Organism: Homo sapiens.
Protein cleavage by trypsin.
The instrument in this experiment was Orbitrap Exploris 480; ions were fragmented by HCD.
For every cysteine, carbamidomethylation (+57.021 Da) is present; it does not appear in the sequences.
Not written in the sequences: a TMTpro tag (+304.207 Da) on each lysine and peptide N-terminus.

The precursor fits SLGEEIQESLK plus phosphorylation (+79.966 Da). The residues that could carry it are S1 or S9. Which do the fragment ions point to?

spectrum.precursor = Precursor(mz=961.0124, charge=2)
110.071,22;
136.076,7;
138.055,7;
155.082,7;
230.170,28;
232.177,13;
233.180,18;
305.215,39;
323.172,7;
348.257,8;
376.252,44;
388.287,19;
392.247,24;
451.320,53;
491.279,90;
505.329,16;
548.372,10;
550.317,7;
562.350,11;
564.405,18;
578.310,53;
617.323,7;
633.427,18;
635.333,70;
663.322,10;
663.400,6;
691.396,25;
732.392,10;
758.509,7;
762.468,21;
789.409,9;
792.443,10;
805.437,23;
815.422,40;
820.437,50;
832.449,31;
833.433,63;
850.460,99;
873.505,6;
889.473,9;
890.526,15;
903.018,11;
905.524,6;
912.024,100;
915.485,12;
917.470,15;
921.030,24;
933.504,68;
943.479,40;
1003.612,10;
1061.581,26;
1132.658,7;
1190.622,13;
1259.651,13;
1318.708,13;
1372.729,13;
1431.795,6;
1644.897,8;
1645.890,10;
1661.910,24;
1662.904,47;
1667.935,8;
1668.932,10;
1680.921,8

The modification sits at S9, so the peptide is SLGEEIQES(ph)LK. The modification must be on S9, not on S1, to fit b4 at 691.396, b5 at 820.437 and b7 at 1061.581.

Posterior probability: 0.99
Fragment annotation:
mz,ion
305.215,cleaved tag
392.247,b1
451.320,y1
505.329,b2
562.350,b3
564.405,y2
633.427,y3-H3PO4
663.400,a4
691.396,b4
762.468,y4-H3PO4
792.443,a5
820.437,b5
890.526,y5-H3PO4
912.024,p-H3PO4 2+
1003.612,y6-H3PO4
1061.581,b7
1132.658,y7-H3PO4
1190.622,b8
1259.651,b9-H3PO4
1318.708,y9-H3PO4
1372.729,b10-H3PO4
1431.795,y10-H3PO4